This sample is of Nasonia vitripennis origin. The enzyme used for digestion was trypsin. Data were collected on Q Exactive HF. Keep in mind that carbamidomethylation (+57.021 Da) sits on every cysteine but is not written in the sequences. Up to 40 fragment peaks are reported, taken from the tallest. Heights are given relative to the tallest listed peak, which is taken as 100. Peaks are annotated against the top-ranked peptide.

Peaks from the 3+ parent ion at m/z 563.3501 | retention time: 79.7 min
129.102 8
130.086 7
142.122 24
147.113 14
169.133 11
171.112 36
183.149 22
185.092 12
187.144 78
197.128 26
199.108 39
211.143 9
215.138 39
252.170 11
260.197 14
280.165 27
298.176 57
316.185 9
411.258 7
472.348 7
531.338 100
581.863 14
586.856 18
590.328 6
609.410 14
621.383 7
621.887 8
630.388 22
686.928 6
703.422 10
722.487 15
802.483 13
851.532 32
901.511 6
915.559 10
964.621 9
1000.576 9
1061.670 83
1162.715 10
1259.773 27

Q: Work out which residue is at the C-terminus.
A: Lysine (K)

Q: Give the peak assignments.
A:
147.113,y1 +K
260.197,y2 +I
472.348,y4 +LV
609.410,y5 +H
722.487,y6 +L
851.532,y7 +E
964.621,y8 +I
1061.670,y9 +P
531.338,y9++
1162.715,y10 +T
581.863,y10++
1259.773,y11 +P
630.388,y11++
686.928,y12++ +L
215.138,b2 +IT
316.185,b3 +T
129.102,y1-H2O
130.086,y1-NH3
621.383,y11-H2O++
197.128,b2-H2O
298.176,b3-H2O
411.258,b4-H2O
187.144,a2
171.112,int(PT-CO)
183.149,int(LP-CO)
199.108,int(PT)
211.143,int(LP)
590.328,int(PIELH)
621.887,y11-H2O++ M+1

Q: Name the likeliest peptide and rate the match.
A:
1) ITTLPTPIELHLVIK | 99%

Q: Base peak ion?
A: That peak, m/z 531.338, is y9++: the last 9 residues (PIELHLVIK), charge 2+.